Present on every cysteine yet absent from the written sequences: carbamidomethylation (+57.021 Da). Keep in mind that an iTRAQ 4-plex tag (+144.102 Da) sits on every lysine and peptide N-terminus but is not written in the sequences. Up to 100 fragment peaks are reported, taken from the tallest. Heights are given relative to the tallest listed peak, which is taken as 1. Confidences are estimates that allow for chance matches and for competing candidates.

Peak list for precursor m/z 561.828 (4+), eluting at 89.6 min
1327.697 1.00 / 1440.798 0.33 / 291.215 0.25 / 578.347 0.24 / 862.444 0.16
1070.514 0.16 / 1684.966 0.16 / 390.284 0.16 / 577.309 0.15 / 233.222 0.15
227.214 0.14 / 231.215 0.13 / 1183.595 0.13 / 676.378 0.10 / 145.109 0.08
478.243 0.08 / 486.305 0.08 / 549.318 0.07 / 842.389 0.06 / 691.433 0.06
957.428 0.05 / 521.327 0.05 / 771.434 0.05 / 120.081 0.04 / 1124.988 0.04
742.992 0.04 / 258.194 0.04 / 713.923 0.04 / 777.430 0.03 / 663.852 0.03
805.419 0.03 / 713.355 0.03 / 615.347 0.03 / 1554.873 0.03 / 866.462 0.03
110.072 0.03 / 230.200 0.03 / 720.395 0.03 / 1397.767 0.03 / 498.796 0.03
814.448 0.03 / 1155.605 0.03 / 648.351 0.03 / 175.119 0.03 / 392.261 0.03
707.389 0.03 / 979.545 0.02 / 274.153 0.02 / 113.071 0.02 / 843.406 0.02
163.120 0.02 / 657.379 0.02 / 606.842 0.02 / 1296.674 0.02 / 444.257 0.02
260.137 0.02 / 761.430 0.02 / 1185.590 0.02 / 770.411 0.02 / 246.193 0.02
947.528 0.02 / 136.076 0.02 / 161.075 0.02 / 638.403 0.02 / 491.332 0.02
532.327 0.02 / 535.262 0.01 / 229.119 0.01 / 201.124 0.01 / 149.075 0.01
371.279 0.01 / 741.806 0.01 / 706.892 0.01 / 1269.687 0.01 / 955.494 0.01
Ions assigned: 291.22: y1, 390.28: y2, 521.33: y3, 578.35: y4, 691.43: y5, 258.19: b1, 371.28: b2, 486.31: b3, 615.35: b4, 549.32: b9++, 606.84: b10++, 1327.70: b11, 1440.80: b12, 777.43: b13++, 230.20: a1, 201.12: internal ID-CO, 229.12: internal ID, 145.11: whole tag
Possible peptides:
1. IIDEGGLVRDDIIIGMVK | 99%
Modified residues: only the fixed ones | Elemental formula: C94[13C]6H174N24[15N]2O29S | Monoisotopic mass: 2243.2803 Da | Intensity explained: 50% | Bonds covered: 13 of 17 | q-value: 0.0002 | Source protein: Adenylate kinase (adk, P49979) | Observed mass: 2243.283 Da | Residues the ladder does not order: G5-R9

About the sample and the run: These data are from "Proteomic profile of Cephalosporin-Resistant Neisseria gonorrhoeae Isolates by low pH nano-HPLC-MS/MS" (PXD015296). The sample analysed here came from Neisseria gonorrhoeae. The sample: material: cells; medium: GC agar; time: 20 h growth; extract: whole-cell lysate, tryptic peptides; itraq channels: reference strain ATCC 49226 (114) and three cephalosporin-resistant clinical isolates (115, 116, 117). Digestion enzyme: trypsin. Instrument = Q Exactive.